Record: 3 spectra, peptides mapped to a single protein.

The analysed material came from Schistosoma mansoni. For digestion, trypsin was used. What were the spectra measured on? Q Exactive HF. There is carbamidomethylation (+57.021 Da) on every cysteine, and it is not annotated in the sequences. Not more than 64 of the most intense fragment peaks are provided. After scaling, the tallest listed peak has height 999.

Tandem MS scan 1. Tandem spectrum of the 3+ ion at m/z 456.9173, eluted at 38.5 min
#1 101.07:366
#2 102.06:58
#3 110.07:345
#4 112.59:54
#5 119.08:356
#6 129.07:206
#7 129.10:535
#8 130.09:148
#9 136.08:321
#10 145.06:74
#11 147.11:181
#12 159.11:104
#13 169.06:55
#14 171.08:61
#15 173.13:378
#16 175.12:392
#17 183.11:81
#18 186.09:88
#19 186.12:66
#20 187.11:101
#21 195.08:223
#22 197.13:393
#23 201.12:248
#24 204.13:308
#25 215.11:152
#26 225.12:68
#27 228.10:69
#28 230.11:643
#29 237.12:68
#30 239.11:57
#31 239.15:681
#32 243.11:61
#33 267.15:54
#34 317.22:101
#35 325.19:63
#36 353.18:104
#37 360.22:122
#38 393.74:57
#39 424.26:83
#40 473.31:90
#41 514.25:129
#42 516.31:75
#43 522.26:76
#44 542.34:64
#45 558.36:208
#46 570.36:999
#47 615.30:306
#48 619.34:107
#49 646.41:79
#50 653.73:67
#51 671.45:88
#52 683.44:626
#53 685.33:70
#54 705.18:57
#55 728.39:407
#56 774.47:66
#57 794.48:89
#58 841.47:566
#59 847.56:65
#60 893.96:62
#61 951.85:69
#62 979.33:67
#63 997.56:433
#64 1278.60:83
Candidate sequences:
  VSGQGVILTHMAR (almost certain, 99%)
Fragment assignments:
101.07 → immonium Q
110.07 → immonium H
159.11 → a_2
175.12 → y_1
187.11 → b_2
243.11 → internal-GQG
514.25 → y_4
615.30 → y_5
728.39 → y_6
841.47 → y_7
997.56 → y_9
Another precursor seems to contribute: TQLPLGGVK, 2+, precursor 456.78. Ions: y_1 147.11, b_2 230.11, y_4 360.22, y_5 473.31, y_6 570.36, y_7 683.44

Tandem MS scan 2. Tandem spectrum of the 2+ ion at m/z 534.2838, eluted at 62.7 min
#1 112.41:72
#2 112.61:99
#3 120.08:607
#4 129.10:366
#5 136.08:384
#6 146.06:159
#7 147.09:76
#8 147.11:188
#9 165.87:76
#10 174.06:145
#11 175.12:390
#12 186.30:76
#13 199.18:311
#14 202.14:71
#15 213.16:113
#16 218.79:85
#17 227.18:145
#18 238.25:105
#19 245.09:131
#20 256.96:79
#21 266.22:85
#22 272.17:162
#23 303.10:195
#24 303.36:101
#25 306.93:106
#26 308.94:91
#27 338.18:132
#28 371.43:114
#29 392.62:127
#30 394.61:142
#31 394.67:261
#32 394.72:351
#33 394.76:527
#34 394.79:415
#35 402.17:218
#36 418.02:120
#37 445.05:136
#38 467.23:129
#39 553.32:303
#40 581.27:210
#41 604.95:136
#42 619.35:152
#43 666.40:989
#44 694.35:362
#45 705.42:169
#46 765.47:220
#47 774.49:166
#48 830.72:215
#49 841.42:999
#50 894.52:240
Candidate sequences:
  [+42.0106]-MEVLQHLR (almost certain, 99%)
Fragment assignments:
146.06 → a_1
174.06 → b_1
175.12 → y_1
303.10 → b_2
402.17 → b_3
553.32 → y_4
666.40 → y_5
765.47 → y_6
894.52 → y_7

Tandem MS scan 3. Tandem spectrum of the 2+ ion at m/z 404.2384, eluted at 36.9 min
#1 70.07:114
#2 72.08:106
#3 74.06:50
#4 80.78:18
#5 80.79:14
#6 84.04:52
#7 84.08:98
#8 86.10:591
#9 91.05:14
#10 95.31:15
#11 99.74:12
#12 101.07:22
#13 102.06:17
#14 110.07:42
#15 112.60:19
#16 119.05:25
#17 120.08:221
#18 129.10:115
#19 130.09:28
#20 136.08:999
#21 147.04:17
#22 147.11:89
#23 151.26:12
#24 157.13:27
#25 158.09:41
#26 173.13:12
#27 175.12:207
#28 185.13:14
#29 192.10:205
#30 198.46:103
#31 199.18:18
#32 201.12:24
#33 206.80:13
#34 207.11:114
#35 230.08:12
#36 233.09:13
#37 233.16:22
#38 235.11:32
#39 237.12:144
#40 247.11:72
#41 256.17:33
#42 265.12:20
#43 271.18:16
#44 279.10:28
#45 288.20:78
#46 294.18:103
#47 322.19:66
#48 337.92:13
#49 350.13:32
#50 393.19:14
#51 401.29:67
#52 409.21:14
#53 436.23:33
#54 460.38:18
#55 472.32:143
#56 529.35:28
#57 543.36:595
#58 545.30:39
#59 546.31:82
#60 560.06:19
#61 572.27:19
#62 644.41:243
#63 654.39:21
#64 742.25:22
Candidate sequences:
  YTAALLR (almost certain, 99%)
Fragment assignments:
74.06 → immonium T
86.10 → immonium L/I
136.08 → immonium Y
157.13 → internal-AL-CO
158.09 → y_1-NH3
175.12 → y_1
185.13 → internal-AL
237.12 → a_2
247.11 → b_2-H2O
256.17 → internal-AAL
265.12 → b_2
271.18 → y_2-NH3
288.20 → y_2
401.29 → y_3
472.32 → y_4
543.36 → y_5
644.41 → y_6

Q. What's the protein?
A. P53 inducible protein-related (A0A3Q0KQ23).

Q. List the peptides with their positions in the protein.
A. MEVLQHLR (1-8), VSGQGVILTHMAR (343-355), YTAALLR (805-811).

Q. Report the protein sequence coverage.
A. 28 out of 1347 residues (2%).